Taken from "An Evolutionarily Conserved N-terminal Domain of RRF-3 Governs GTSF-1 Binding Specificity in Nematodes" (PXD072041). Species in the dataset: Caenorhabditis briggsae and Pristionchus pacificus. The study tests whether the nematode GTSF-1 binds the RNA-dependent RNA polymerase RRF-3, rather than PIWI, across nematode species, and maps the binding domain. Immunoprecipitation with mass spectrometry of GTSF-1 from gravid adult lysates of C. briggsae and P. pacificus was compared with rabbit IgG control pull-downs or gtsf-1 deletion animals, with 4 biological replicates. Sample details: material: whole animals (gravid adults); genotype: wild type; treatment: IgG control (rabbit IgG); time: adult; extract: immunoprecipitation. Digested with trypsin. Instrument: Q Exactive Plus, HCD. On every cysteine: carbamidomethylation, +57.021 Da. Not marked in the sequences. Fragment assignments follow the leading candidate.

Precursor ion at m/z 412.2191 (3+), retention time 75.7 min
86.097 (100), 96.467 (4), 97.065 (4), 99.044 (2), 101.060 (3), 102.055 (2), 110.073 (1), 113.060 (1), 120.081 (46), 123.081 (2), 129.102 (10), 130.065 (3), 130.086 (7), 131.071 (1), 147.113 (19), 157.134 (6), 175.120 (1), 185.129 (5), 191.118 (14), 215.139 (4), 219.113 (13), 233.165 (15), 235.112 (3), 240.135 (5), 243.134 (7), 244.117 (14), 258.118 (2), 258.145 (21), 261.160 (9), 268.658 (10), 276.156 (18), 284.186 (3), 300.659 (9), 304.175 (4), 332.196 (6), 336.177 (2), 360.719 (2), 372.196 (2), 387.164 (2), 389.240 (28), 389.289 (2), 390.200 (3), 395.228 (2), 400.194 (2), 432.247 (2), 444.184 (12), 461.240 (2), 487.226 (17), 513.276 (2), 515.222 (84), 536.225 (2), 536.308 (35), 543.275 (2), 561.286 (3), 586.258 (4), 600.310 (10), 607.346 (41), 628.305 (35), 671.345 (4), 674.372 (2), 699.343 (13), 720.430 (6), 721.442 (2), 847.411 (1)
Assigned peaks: 86.097 imm L/I | 102.055 imm E | 120.081 imm F | 129.102 y1-H2O | 130.086 y1-NH3 | 147.113 y1 | 157.134 int(AL-CO) | 185.129 int(AL) | 191.118 int(AF-CO) | 215.139 int(LE-CO) | 219.113 int(AF) | 233.165 int(FL-CO) | 243.134 int(LE) | 258.145 y2-H2O | 261.160 int(FL) | 268.658 y4^2 | 276.156 y2 | 304.175 y5^2 | 332.196 int(LAF) | 360.719 y6^2 | 387.164 b3 | 389.240 y3 | 390.200 int(FLE) | 400.194 int(RDGA) | 444.184 b4 | 461.240 int(AFLE) | 487.226 a5 | 515.222 b5 | 536.308 y4 | 600.310 a6 | 607.346 y5 | 628.305 b6 | 671.345 a7 | 699.343 b7 | 720.430 y6
ID: DRDGALAFLEK (0.99)
PTMs: none
Elemental formula: C54H87N15O18
Theoretical neutral mass: 1233.6354 Da
Intensity explained: 88%
Bonds covered: 8 of 10
From protein: 26S proteasome non-ATPase regulatory subunit 13 (WBGene00112274, A0A2A6B9J5)
Protein's organism: Pristionchus pacificus